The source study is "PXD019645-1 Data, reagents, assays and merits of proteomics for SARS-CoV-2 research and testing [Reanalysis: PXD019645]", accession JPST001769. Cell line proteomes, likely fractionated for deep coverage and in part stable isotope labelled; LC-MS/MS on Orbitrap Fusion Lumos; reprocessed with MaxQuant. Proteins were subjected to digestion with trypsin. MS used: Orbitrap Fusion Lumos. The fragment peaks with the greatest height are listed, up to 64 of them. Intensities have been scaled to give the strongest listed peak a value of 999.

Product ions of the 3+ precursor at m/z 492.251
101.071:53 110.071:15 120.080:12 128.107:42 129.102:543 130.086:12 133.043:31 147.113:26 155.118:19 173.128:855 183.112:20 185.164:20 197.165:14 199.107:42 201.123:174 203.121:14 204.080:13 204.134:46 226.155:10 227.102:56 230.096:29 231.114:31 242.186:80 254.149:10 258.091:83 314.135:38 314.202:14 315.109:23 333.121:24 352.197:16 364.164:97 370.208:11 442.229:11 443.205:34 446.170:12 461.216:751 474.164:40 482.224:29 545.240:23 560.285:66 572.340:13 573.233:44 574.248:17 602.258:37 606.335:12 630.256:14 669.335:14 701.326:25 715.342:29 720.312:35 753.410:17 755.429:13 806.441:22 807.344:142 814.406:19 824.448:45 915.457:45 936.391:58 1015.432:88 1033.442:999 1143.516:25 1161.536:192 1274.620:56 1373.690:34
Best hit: TVIKPESC(cam)VPC(cam)GK 99%
Modified residues: carbamidomethylation on C8 and carbamidomethylation on C11
Formula: C62H107N17O20S2
Theoretical neutral mass: 1473.7320 Da
Explained intensity: 89%
Backbone bonds with an ion: 12 of 12
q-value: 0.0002
Neutral mass: 1473.731 Da
Order not fixed by the main ion series: none
Annotation: 129.102 [y(1)-H2O], 130.086 [y(1)-NH3], 133.043 [Imm-C(cam)], 147.113 [y(1)], 173.128 [a(2)], 183.112 [b(2)-H2O], 199.107 [PE-CO internal], 201.123 [b(2)], 204.134 [y(2)], 226.155 [KP internal], 227.102 [PE internal], 230.096 [PC(cam)-CO internal], 231.114 [y(4) 2+], 242.186 [IK internal], 258.091 [PC(cam) internal], 314.135 [PES internal], 315.109 [PC(cam)G internal], 364.164 [y(3)], 442.229 [KPES internal], 443.205 [y(4)-H2O], 461.216 [y(4)], 474.164 [PESC(cam) internal], 560.285 [y(5)], 573.233 [PESC(cam)V internal], 720.312 [y(6)], 755.429 [b(7)], 807.344 [y(7)], 915.457 [b(8)], 936.391 [y(8)], 1015.432 [y(9)-H2O], 1033.442 [y(9)], 1143.516 [y(10)-H2O], 1161.536 [y(10)], 1274.620 [y(11)], 1373.690 [y(12)]